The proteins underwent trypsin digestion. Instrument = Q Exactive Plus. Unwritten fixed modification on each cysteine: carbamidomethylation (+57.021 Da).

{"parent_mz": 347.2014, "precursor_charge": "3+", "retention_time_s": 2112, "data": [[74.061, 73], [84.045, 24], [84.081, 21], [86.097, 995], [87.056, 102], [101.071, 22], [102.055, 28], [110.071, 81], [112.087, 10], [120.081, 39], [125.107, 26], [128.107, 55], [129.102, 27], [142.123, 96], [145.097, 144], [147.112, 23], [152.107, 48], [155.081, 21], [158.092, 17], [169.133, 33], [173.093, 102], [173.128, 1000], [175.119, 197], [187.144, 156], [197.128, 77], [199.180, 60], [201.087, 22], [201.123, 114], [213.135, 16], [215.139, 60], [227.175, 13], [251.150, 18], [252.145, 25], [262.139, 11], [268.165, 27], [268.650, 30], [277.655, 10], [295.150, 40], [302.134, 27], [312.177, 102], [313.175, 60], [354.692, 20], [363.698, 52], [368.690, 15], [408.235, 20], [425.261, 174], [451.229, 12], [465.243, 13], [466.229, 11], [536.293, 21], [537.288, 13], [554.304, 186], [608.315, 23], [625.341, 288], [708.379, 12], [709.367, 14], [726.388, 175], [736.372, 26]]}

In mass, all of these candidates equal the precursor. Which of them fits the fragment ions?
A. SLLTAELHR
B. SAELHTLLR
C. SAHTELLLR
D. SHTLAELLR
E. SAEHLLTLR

A
b and y ions with a match: 11 for A, 1 for B, 1 for C, 1 for D and 1 for E.

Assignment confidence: firm
Ions assigned: 175.119: y1; 312.177: y2; 425.261: y3; 213.135: y3^2; 554.304: y4; 277.655: y4^2; 625.341: y5; 313.175: y5^2; 726.388: y6; 363.698: y6^2; 201.123: b2; 158.092: y1-NH3; 295.150: y2-NH3; 408.235: y3-NH3; 536.293: y4-H2O; 268.650: y4-H2O^2; 608.315: y5-NH3; 708.379: y6-H2O; 709.367: y6-NH3; 354.692: y6-H2O^2; 173.128: a2; 145.097: int(TA-CO); 155.081: int(TA-H2O); 173.093: int(TA); 187.144: int(LT-CO); 197.128: int(LT-H2O); 199.180: int(LL-CO); 201.087: int(AE); 215.139: int(LT); 227.175: int(LL); 251.150: int(LH); 302.134: int(TAE); 451.229: int(AELH); 74.061: T immonium; 84.045: E-H2O immonium; 86.097: L/I immonium; 102.055: E immonium; 110.071: H immonium; 112.087: R-NH3 immonium